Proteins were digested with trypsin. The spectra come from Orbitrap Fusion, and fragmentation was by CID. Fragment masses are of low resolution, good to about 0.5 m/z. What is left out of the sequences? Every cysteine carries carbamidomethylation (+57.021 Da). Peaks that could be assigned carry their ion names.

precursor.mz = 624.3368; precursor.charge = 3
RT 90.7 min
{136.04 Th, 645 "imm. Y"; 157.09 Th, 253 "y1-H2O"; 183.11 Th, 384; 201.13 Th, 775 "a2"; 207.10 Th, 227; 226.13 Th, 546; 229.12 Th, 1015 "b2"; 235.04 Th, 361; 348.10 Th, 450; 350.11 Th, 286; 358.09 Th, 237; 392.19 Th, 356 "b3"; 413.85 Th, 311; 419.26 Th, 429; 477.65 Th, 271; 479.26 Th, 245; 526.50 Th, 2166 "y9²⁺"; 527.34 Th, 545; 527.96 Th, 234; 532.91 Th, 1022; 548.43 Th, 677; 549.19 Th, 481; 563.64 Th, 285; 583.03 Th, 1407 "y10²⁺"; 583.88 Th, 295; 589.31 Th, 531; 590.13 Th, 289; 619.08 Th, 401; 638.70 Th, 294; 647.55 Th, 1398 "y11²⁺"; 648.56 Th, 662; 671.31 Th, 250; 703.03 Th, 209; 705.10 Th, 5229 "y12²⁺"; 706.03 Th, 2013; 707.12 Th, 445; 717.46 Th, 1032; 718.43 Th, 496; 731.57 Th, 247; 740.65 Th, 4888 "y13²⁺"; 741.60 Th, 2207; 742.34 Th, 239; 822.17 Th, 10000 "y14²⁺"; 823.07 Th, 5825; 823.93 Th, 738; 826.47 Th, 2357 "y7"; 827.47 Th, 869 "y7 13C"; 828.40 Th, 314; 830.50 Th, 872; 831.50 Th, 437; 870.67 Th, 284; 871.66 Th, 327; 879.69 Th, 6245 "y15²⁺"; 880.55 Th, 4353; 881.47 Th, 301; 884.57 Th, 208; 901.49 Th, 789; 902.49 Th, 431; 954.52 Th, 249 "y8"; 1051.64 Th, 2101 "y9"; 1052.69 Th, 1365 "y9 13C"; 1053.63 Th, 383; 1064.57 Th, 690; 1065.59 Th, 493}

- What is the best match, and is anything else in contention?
  LDYADELPKPEQLAIR [99%]

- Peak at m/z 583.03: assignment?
  m/z 583.03 is y10²⁺: the last 10 residues (LPKPEQLAIR), charge 2+.

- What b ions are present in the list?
  b2 and b3.

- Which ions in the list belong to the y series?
  y7, y8, y9, y10, y11, y12, y13, y14 and y15.